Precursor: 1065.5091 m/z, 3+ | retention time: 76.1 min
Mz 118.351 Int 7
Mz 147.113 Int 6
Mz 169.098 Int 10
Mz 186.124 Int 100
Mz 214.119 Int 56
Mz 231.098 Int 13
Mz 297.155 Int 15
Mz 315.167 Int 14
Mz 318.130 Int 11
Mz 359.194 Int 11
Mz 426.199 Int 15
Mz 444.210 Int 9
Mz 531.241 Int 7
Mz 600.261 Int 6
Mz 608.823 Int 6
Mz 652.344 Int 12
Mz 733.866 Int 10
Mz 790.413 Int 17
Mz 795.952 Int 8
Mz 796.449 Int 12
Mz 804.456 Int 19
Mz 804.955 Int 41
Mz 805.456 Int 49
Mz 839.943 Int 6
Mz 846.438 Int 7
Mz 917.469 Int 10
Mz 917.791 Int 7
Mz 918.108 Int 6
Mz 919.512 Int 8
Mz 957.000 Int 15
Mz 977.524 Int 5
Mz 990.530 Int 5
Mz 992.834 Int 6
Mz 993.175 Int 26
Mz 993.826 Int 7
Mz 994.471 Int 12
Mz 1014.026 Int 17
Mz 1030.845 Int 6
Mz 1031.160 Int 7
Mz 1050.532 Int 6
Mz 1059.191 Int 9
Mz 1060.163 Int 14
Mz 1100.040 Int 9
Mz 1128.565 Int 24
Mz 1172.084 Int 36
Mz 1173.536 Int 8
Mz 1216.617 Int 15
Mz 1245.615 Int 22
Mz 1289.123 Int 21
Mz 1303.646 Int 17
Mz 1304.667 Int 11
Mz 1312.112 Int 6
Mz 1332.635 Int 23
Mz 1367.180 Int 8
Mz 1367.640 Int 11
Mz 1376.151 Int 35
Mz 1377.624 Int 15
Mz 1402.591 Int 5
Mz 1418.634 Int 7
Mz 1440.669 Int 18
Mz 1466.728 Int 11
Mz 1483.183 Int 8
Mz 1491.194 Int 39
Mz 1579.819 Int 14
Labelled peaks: y1 +K at 147.113; y3 +PD at 359.194; y9 at 990.530; y11 +PE at 1216.617; y11²⁺ at 608.823; y12 +S at 1303.646; y12²⁺ at 652.344; y13 +Y at 1466.728; y13²⁺ at 733.866; y14 +L at 1579.819; y14²⁺ at 790.413; y15²⁺ +V at 839.943; y17²⁺ +PH at 957.000; y18²⁺ +N at 1014.026; y20²⁺ +GD at 1100.040; y21²⁺ +G at 1128.565; y22²⁺ +S at 1172.084; y23²⁺ +F at 1245.615; y24²⁺ +S at 1289.123; y25²⁺ +S at 1332.635; y26²⁺ +S at 1376.151; y27²⁺ +E at 1440.669; y28²⁺ +T at 1491.194; y28³⁺ at 994.471; b2 +NV at 214.119; b3 +T at 315.167; b4 +E at 444.210; b5 +S at 531.241; b27²⁺ at 1418.634; y26-NH3²⁺ at 1367.640; b3-H2O at 297.155; b4-H2O at 426.199; b6-H2O at 600.261; a2 at 186.124; int. AP at 169.098; int. TE at 231.098; int. TES at 318.130
Assignment: NVTESSSFSGGDNPHVLYSPEFRISGAPDK
P(correct): 99%
Other candidates: none found
Modifications: none; Formula: C139H208N38O49; Precursor error: +3.2 ppm; Backbone bonds with an ion: 19 of 29; Protein: Myelin-associated glycoprotein (Mag, P20917); Species: Mus musculus; Residues the ladder does not order: N1-V2, G11-D12, P14-H15, P20-E21, F22-A27, P28-D29

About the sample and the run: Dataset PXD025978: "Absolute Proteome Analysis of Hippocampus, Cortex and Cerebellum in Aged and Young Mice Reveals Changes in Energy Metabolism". Taxon: Mus musculus. Conditions of this sample: strain: C57BL/10J; extract: SDS lysate, MED FASP LysC and trypsin digest. Proteins were subjected to digestion with trypsin. Acquisition: HCD on Q Exactive HF.